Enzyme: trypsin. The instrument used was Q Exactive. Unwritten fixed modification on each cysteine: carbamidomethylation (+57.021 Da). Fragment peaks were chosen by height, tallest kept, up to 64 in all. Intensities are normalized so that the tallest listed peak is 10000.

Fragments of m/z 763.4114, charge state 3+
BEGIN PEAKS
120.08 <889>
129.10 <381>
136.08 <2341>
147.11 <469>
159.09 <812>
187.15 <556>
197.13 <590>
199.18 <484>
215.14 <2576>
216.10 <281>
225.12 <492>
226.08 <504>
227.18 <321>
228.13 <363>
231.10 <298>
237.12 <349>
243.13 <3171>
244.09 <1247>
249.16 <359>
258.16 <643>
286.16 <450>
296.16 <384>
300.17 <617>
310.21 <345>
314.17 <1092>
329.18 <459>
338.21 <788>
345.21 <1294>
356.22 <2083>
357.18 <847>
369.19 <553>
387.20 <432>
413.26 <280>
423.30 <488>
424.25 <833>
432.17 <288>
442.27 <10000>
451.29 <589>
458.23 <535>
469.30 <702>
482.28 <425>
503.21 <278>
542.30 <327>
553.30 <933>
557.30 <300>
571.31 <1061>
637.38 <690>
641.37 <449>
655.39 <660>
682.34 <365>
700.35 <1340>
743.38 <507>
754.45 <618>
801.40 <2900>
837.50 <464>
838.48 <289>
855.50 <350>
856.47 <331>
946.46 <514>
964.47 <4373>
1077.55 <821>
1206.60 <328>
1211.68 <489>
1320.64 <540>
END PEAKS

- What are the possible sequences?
  ELLIWVTINEIYTEEPPTK (confidence 0.99)

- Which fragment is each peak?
  129.10 y1-H2O; 136.08 imm Y; 147.11 y1; 159.09 imm W; 199.18 internal-LL-CO; 215.14 a2; 216.10 internal-NE-CO; 225.12 b2-H2O; 226.08 internal-NE-H2O; 227.18 internal-LL; 228.13 internal-IN; 231.10 internal-TE; 243.13 b2; 244.09 internal-NE; 286.16 y5^2; 296.16 internal-PPT; 300.17 internal-IW; 329.18 internal-TIN; 338.21 b3-H2O; 345.21 y3; 356.22 b3; 357.18 internal-INE; 369.19 internal-WVT-H2O; 387.20 internal-WVT; 413.26 internal-LIW; 424.25 y4-H2O; 442.27 y4; 451.29 b4-H2O; 458.23 internal-TINE; 469.30 b4; 553.30 y5-H2O; 571.31 y5; 637.38 b5-H2O; 655.39 b5; 682.34 y6-H2O; 700.35 y6; 754.45 b6; 801.40 y7; 837.50 b7-H2O; 855.50 b7; 946.46 y8-H2O; 964.47 y8; 1077.55 y9; 1206.60 y10; 1211.68 b10; 1320.64 y11

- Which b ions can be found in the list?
  b2, b3, b4, b5, b6, b7 and b10.

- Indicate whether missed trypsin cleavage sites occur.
  None present.